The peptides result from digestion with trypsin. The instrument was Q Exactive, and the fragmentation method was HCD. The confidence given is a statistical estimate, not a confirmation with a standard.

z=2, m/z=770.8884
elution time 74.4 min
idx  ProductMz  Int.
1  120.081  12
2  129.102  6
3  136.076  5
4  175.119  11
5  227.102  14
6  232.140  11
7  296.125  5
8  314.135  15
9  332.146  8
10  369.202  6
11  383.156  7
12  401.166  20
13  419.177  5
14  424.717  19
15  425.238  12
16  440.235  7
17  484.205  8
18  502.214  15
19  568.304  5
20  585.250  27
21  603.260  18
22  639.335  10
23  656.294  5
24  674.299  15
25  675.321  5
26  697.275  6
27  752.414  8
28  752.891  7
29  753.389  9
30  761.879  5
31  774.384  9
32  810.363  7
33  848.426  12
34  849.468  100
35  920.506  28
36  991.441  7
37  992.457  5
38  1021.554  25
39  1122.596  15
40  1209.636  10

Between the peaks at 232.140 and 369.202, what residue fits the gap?
Taking the difference yields 137.062, in agreement with histidine (H), residue mass 137.059.

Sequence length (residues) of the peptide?
Peptide length = 15 residues.

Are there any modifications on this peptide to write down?
Yes, namely acetylation on the N-terminus.

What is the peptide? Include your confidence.
(ac)-TTSSTTAPIAQAHGR [confident]

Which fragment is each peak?
175.119 is y1+ | 227.102 is b2-H2O+ | 232.140 is y2+ | 314.135 is b3-H2O+ | 332.146 is b3+ | 369.202 is y3+ | 401.166 is b4-H2O+ | 419.177 is b4+ | 425.238 is y8++ | 440.235 is y4+ | 502.214 is b5-H2O+ | 603.260 is b6-H2O+ | 639.335 is y6+ | 674.299 is b7-H2O+ | 675.321 is b14-NH3++ | 752.414 is y7+ | 761.879 is p-H2O++ | 849.468 is y8+ | 920.506 is y9+ | 1021.554 is y10+ | 1122.596 is y11+ | 1209.636 is y12+

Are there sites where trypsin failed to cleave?
No.

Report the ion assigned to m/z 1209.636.
The ion at m/z 1209.636 is y12+, corresponding to the last 12 residues (STTAPIAQAHGR), charge 1+.

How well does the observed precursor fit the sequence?
The error is -1.2 ppm, given a calculated m/z of 770.8893.